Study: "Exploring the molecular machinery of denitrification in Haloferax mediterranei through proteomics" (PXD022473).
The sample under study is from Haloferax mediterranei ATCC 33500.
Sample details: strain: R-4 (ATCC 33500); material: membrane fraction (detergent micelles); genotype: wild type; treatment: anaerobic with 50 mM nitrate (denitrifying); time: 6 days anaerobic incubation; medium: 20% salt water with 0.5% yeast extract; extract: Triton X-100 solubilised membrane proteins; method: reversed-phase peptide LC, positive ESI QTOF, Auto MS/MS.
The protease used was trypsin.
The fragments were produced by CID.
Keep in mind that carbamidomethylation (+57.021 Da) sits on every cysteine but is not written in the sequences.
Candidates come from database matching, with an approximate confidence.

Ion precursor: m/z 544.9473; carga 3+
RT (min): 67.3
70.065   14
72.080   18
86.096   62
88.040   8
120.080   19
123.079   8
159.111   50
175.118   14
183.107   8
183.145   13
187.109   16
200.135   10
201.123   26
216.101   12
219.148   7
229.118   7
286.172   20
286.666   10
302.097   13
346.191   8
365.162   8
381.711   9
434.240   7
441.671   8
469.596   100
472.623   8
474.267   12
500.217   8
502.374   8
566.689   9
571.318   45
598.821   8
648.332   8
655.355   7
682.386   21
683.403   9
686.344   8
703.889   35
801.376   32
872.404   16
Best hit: SVVFTNLADDPAVER, probability 99%
Modifications: none | Theoretical neutral mass: 1631.8155 Da | Precursor error: +2.8 ppm | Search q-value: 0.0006 | Protein: A-type ATP synthase subunit B (atpB, I3R1D2) | Position in protein: 210-224 | Neutral mass: 1631.820 Da | Order taken from the database: S1-V2, F4-N6, A12-E14
Explained peaks: P immonium (70.065), V immonium (72.080), L/I immonium (86.096), D immonium (88.040), F immonium (120.080), a2 (159.111), y1 (175.118), b2 (187.109), internal VE-CO (201.123), internal VE (229.118), b3 (286.172), internal ADD (302.097), y4 (474.267), y5 (571.318), b6 (648.332), y6 (686.344), y7 (801.376), y8 (872.404)